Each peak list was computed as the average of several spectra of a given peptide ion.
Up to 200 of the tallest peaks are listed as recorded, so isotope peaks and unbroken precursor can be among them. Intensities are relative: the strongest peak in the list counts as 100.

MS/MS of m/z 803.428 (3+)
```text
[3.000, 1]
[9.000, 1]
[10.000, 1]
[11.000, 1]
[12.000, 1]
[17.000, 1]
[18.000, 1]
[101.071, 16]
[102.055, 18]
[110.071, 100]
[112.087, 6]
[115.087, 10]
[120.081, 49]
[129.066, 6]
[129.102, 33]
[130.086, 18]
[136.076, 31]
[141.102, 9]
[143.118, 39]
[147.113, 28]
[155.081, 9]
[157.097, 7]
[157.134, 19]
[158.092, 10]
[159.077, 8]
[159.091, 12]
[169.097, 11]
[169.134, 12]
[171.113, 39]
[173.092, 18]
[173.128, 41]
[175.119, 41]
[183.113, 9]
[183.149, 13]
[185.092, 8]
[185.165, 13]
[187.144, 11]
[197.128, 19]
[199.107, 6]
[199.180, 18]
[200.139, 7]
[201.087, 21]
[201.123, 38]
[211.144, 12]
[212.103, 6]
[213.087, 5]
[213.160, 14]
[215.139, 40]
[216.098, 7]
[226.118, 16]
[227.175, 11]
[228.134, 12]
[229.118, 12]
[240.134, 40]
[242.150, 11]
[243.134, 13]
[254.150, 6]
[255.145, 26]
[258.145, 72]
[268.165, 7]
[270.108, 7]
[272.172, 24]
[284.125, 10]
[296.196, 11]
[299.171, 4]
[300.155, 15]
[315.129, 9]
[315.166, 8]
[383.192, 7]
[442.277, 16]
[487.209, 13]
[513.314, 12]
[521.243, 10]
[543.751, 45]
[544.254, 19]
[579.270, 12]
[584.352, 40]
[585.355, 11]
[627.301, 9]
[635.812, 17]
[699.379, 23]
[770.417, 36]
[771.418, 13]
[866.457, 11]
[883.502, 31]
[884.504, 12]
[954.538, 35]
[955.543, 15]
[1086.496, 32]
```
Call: ISGQHNYTNALAALALADAAGLPR
Estimated probability: 50%
Runners-up: LSGQHNYTNALAALALADAAGLPR 50%
Peaks accounted for for the first candidate:
101.071: Imm-Q
110.071: Imm-H
112.087: Imm-R-NH3
129.066: internal AG
136.076: Imm-Y
143.118: internal GL-CO
158.092: y1-NH3
171.113: internal GL
173.128: a2
175.119: y1
183.113: b2-H2O
183.149: internal LP-CO
201.123: b2
211.144: internal LP
216.098: internal TN
240.134: b3-H2O
242.150: internal AGL
255.145: y2-NH3
258.145: b3
268.165: internal GLP
272.172: y2
299.171: internal NAL
300.155: internal LAD
315.129: internal DAAG
442.277: y4
513.314: y5
543.751: b10++
544.254: b10++ iso1
584.352: y6
585.355: y6 iso1
627.301: b12-NH3++
635.812: b12++
699.379: y7
770.417: y8
771.418: y8 iso1
883.502: y9
884.504: y9 iso1
954.538: y10
955.543: y10 iso1
1086.496: b10

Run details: The sample is from Escherichia coli. Fragmentation was done with HCD.